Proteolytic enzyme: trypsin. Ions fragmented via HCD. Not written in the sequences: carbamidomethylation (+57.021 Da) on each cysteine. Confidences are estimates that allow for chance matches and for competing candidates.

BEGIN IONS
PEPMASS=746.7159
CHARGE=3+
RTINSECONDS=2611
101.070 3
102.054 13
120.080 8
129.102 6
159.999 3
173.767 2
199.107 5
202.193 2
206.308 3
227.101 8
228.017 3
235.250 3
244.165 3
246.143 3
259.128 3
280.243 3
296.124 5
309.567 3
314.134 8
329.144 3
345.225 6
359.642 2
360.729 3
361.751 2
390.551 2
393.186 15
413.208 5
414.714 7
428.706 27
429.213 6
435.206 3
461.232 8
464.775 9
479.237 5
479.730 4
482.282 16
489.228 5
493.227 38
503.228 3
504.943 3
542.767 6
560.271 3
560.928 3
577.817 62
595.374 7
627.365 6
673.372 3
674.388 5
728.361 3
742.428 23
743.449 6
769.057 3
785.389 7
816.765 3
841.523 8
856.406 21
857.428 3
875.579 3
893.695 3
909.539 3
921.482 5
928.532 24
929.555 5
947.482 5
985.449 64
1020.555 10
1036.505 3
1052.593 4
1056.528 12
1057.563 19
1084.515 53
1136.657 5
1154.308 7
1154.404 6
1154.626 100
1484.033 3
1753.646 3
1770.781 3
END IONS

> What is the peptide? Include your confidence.
#1 M(ox)GQRPAAGAEVPESVFLHLGR (prob. 99%)

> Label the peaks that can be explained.
101.070 immonium Q; 102.054 immonium E; 120.080 immonium F; 199.107 internal PE-CO; 227.101 internal PE; 296.124 internal PES-H2O; 314.134 internal PES; 329.144 internal AGAE; 345.225 y3; 393.186 b8^2; 428.706 b9^2; 464.775 y8^2; 482.282 y4; 489.228 b4; 493.227 b10^2; 542.767 b11^2; 560.271 internal PESVF; 577.817 y10^2; 595.374 y5; 627.365 y11^2; 728.361 b7; 742.428 y6; 856.406 b9; 928.532 y8; 947.482 b18^2; 985.449 b10; 1056.528 a11; 1057.563 y9; 1084.515 b11; 1154.626 y10